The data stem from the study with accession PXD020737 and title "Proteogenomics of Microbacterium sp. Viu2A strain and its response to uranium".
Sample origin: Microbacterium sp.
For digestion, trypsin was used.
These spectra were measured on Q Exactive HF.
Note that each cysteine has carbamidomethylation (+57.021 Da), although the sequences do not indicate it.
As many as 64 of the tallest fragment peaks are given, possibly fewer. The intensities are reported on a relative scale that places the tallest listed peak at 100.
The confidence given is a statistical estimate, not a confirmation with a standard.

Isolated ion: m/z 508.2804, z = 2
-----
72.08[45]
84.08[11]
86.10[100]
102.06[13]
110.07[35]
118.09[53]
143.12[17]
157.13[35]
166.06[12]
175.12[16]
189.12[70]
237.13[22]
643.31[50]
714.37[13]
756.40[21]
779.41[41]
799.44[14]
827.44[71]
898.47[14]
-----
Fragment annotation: 118.09: y1, 189.12: y2, 643.31: b5, 756.40: b6, 827.44: b7, 898.47: b8, 799.44: a7, 72.08: imm(V), 86.10: imm(L/I), 102.06: imm(E)
Best hit: TRQQELAAV [99%]
Modifications: none; Elemental formula: C42H74N14O15; Theoretical neutral mass: 1014.5458 Da; Error: +0.4 ppm; Share of listed intensity explained: 69%; Bonds covered: 4 of 8; Protein: 2-isopropylmalate synthase (leuA, A0AAJ5VDW3); Location: 576-584; Precursor neutral mass: 1014.546 Da; Order not fixed by the main ion series: T1-E5